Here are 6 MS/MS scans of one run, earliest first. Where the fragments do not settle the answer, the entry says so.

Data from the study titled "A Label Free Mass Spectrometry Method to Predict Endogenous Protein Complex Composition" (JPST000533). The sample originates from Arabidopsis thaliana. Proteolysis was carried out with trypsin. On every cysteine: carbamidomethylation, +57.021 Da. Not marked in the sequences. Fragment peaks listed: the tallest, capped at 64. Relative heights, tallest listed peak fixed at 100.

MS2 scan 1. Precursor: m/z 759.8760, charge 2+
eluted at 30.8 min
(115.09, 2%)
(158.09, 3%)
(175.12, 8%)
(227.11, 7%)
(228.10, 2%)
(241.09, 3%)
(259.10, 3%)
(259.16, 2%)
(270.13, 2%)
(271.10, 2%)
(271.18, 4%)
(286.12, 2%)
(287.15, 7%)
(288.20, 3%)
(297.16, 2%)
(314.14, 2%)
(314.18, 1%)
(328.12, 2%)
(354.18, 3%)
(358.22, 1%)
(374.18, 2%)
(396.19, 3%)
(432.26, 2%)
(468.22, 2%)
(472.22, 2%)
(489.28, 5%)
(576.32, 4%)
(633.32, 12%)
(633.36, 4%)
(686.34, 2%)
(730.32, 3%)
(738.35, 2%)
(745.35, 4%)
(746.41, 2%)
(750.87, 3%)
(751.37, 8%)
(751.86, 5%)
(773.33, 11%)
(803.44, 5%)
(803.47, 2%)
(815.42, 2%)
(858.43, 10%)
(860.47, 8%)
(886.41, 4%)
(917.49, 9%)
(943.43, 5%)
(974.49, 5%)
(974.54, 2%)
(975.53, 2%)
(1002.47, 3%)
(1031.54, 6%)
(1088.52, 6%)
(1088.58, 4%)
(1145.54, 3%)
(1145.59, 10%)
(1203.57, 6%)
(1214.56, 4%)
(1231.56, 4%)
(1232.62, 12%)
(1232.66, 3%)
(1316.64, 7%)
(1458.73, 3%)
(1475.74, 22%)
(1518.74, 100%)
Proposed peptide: no confident match
Measured neutral mass: 1517.737 Da

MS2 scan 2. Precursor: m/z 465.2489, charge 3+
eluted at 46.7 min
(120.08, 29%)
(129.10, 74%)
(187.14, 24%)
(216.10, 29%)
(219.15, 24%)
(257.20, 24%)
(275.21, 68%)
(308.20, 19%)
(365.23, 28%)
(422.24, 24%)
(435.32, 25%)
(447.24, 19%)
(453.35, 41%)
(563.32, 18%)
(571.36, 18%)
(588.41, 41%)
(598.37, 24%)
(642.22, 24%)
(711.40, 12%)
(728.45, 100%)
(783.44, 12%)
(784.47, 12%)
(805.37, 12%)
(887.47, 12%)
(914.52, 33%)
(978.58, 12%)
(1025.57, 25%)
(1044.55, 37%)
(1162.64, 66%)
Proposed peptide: unassigned
Measured neutral mass: 1392.725 Da

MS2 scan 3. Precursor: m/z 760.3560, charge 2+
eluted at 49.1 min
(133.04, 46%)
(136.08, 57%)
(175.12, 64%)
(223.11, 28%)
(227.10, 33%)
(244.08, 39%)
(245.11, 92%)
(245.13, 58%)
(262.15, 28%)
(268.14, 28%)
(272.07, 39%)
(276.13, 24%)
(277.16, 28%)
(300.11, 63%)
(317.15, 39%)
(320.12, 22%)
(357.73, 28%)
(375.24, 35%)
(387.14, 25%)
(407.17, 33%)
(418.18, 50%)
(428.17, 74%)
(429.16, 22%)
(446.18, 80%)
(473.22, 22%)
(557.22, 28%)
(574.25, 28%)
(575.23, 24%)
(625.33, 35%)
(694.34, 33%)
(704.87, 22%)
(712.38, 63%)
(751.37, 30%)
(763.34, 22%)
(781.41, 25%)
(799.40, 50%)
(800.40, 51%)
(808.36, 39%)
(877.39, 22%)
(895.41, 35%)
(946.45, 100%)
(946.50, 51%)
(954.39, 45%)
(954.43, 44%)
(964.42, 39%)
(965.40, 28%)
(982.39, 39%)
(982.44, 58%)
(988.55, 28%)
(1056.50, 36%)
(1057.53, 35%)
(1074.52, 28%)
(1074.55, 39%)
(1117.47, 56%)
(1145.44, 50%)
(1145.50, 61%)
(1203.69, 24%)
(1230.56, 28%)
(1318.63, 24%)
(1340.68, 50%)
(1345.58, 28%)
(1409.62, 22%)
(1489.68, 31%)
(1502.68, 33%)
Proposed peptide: [Acetyl]-SCRQFSSSYLSR
Estimated confidence: 0.99
Mods: acetylation on the N-terminus; Molecular formula: C63H98N20O22S; Explained intensity: 42%; Bond coverage: 9 of 11; Measured neutral mass: 1518.697 Da
What each peak is:
175.12  y1
262.15  y2
375.24  y3
625.33  y5
712.38  y6
799.40  y7
946.45  y8
1074.52  y9
446.18  b3
574.25  b4
808.36  b6
982.39  b8
1345.58  b11
245.13  y2-NH3
694.34  y6-H2O
1056.50  y9-H2O
272.07  b2-H2O
428.17  b3-H2O
429.16  b3-NH3
557.22  b4-NH3
418.18  a3
136.08  immonium Y
800.40  y7+i

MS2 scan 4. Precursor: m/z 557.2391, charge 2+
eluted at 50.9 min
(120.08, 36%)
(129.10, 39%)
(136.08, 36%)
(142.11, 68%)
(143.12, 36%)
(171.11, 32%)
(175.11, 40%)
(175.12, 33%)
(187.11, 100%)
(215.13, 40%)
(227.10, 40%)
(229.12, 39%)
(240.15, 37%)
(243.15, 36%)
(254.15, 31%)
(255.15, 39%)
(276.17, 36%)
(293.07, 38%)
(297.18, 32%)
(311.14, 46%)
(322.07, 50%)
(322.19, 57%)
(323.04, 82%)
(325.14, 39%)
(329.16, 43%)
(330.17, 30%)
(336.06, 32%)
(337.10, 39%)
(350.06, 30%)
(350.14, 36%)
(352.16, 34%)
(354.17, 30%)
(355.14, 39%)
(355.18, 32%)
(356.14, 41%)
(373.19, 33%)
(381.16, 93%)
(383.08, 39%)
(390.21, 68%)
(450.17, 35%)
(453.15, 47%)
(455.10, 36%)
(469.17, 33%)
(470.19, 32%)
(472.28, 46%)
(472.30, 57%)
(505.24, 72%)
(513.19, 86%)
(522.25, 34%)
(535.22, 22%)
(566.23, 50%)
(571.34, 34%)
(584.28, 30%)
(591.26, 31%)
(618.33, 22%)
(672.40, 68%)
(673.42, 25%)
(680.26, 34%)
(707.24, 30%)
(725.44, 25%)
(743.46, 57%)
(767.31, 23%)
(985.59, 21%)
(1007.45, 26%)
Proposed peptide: no peptide assigned
Measured neutral mass: 1112.464 Da

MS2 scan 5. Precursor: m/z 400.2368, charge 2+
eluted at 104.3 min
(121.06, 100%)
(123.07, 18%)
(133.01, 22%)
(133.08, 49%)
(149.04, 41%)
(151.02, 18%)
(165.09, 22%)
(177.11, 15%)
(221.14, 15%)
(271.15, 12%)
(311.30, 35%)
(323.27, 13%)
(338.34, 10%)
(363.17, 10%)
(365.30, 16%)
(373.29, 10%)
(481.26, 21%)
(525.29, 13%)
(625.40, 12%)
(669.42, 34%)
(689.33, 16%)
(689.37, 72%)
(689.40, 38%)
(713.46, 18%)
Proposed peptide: unassigned
Measured neutral mass: 798.459 Da

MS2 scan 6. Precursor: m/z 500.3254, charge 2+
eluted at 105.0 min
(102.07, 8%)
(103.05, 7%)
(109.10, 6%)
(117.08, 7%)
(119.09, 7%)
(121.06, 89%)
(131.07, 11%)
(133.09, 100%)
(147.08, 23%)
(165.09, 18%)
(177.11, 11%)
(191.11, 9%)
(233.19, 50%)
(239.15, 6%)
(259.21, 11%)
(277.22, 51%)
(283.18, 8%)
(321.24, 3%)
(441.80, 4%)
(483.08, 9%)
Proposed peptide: no confident match
Measured neutral mass: 998.636 Da